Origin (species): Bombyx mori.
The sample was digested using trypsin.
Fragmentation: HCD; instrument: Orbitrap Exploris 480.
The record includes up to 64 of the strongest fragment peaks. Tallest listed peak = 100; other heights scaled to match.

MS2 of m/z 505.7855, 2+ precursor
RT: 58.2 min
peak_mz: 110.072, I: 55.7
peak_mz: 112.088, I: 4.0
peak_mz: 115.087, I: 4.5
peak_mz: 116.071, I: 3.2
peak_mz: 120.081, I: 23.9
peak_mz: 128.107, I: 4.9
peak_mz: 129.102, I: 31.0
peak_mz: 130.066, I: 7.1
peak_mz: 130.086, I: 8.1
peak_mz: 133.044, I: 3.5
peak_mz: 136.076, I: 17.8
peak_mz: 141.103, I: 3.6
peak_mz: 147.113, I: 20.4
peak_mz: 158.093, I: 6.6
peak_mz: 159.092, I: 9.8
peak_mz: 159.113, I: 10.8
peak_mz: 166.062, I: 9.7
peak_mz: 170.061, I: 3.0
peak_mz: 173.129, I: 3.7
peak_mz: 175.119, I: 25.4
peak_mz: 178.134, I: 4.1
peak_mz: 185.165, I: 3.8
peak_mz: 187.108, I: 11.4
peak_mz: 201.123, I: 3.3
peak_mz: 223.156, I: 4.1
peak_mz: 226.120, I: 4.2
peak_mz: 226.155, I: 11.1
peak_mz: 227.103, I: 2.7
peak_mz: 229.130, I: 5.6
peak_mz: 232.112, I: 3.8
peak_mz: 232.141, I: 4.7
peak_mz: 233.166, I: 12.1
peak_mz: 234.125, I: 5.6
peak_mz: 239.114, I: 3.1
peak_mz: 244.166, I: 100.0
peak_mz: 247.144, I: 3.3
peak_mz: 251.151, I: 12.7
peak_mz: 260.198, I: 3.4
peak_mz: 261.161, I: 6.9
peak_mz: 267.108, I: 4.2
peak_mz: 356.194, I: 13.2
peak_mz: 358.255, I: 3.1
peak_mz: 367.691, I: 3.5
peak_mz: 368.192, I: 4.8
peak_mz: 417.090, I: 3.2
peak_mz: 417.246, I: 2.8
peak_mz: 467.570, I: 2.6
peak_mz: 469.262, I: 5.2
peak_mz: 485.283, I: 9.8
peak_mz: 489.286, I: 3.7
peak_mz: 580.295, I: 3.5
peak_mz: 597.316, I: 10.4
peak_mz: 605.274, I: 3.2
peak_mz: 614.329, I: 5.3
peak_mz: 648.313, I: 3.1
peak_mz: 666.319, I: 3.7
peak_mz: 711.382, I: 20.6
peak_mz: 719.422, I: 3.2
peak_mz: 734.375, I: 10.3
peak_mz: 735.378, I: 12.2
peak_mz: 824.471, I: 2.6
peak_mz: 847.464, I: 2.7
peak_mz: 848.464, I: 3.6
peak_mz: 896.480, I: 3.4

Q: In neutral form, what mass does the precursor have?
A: (m/z − 1.00728) × 2 = 1009.556 Da.

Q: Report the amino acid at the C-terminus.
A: Arginine, symbol R.

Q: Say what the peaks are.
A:
- y1 +R, 175.119
- y2 +G, 232.141
- y5 +GPV, 485.283
- y6 +E, 614.329
- y7 +P, 711.382
- y7++, 356.194
- y8 +L, 824.471
- b2 +SV, 187.108
- y1-NH3, 158.093
- a2, 159.113
- Imm-R-NH3, 112.088

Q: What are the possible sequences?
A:
- SVLPEGPVGR (confidence 0.99)
Further peaks fit a co-eluting peptide: LHEANTLHQFFR/3 at m/z 504.93, with b2 251.151, y4 597.316, b6 666.319, y5 734.375, y6 847.464